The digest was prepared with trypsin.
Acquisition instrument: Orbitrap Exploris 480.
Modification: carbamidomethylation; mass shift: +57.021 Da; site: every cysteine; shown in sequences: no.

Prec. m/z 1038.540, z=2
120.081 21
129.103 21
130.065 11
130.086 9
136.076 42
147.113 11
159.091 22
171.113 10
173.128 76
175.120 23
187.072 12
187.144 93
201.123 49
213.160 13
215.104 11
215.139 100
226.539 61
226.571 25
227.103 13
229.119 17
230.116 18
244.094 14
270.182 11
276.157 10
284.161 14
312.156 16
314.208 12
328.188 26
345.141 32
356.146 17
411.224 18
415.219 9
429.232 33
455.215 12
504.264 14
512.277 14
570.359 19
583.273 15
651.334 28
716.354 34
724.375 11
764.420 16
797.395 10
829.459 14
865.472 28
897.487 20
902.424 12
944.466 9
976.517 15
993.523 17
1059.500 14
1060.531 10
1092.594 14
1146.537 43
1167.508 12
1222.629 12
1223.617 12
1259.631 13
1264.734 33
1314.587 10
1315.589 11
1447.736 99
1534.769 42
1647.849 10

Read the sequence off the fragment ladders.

The precursor appears at m/z 1038.540 with charge 2+; its neutral mass is 2075.065 Da.

Series: y; read from: C-terminus; start: water plus a proton (19.018):
y1 147.113: +128.095 = K
y2 276.157: +129.044 = E
y4 504.264: +228.107 = a gap that fits D + L/I, or E + V, or M + P (order open)
y5 651.334: +147.070 = F
y6 764.420: +113.086 = L/I
y7 865.472: +101.052 = T
y8 993.523: +128.051 = Q
y9 1092.594: +99.071 = V
y ion 1447.736: +355.142 = an unresolved gap
y ion 1534.769: +87.033 = S
y ion 1647.849: +113.080 = L/I
From: last y ion; to: whole peptide (MH+); difference: 428.22 = an unresolved gap

Stepping through the b ions from the N-terminus, beginning from a proton (1.007):
b2 215.139: +214.132 = a gap that fits L/I + T (order open)
b3 314.208: +99.069 = V
b4 429.232: +115.024 = D

From these steps alone: <gap 214.132>VDLS<gap 355.142>VQTLF<gap 228.107>EK. L = Leu or Ile.

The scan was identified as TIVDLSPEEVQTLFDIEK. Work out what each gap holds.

TI accounts for the 214.132 gap (calc. 214.132).
PEE accounts for the 355.142 gap (calc. 355.138).
DI accounts for the 228.107 gap (calc. 228.111).
Its calculated mass is 2075.067 Da, and the precursor gives 2075.065.

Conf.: firm, 99%
Peak identities:
120.081	imm F
129.103	y1-18
130.086	y1-17
147.113	y1
173.128	internal LS-28
187.144	a2
201.123	internal LS
213.160	internal IV
215.104	internal VD
215.139	b2
227.103	internal PE
229.119	internal DL
230.116	internal QT
276.157	y2
314.208	b3
328.188	internal IVD
356.146	internal PEE
411.224	b4-18
415.219	internal VDLS
429.232	b4
455.215	internal PEEV
504.264	y4
583.273	internal PEEVQ
651.334	y5
724.375	y12^2+
764.420	y6
865.472	y7
993.523	y8
1092.594	y9
1447.736	y12
1534.769	y13
1647.849	y14